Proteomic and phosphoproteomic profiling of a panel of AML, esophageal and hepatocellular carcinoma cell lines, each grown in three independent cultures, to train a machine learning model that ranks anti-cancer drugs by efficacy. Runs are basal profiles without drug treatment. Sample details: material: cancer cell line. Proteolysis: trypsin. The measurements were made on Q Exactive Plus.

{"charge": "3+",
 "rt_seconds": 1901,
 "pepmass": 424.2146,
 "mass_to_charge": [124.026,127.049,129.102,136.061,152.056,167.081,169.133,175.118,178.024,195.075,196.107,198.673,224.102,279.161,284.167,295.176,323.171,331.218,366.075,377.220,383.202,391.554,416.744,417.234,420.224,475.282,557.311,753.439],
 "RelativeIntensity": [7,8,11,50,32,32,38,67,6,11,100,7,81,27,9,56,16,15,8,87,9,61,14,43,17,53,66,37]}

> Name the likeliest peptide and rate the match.
GS(ph)PVPPVPERR
Reliability: 99%
Next best: n/a

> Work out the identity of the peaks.
b2-98 (127.049), y1 (175.118), b3-98 (224.102), y4^2+ (279.161), b4-98 (323.171), y2 (331.218), y6^2+ (377.220), internal PER (383.202), parent-98^3+ (391.554), y7-18^2+ (416.744), y7-17^2+ (417.234), b5-98 (420.224), y8^2+ (475.282), y4 (557.311), y6 (753.439)